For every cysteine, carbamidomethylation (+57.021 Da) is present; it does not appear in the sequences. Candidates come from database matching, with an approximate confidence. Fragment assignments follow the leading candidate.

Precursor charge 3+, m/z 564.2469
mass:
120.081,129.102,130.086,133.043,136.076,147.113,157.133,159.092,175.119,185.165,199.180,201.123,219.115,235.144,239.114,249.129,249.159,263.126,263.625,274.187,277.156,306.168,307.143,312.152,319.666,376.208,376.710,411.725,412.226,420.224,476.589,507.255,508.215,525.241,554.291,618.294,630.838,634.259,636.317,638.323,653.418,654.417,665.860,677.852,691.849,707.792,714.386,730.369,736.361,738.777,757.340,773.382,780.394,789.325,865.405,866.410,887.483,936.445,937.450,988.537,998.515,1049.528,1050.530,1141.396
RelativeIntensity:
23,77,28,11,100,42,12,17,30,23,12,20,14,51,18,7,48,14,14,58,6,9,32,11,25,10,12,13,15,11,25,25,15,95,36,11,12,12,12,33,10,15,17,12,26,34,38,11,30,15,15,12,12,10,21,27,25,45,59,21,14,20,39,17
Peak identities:
120.081: imm(F)
133.043: imm(C(cam))
136.076: imm(Y)
175.119: y1
249.159: a2
274.187: y2
277.156: b2
634.259: y10++
707.792: y11++
757.340: y6
789.325: y12++
Interpretation: LYFDEEHCAHDVR 99%
Mods: only the fixed ones; Monoisotopic mass: 1689.7206 Da; Precursor error: -1.0 ppm; Share of listed intensity explained: 22%; Cleavages seen: 6 of 12; Order not shown by the fragments: D4-H7, C8-D11
Probably co-isolated: KDGSHILAETQSLCK (3+, m/z 562.95): y1 147.113, y2 307.143, y3 420.224, y4 507.255, b5 525.241, b6 638.323, y6 736.361, y7 865.405, y8 936.445, y9 1049.528

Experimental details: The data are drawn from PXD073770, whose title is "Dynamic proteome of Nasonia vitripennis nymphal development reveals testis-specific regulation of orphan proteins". Sample species: Nasonia vitripennis. Proteolysis: trypsin. Recorded on Q Exactive HF.